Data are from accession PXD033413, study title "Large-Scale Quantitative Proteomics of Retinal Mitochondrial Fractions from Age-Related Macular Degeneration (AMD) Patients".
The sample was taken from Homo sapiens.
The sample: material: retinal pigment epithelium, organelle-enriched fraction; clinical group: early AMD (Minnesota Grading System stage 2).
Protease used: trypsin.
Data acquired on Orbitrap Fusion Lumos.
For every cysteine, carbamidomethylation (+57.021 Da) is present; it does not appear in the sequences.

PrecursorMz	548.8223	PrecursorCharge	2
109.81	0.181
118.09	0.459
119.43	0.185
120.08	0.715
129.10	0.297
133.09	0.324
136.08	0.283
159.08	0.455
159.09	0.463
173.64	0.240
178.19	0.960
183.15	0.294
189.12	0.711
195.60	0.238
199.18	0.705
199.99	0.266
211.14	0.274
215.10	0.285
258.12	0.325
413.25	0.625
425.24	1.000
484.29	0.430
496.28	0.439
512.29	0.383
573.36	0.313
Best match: LLWAPLVDAV
Probability correct: 75%
Also possible: anything else (confidence 25%)
Annotation: [(118.09, "y1"), (159.09, "imm. W"), (189.12, "y2"), (199.18, "a2"), (413.25, "b3"), (425.24, "int(PLVD)"), (484.29, "b4"), (496.28, "int(PLVDA)")]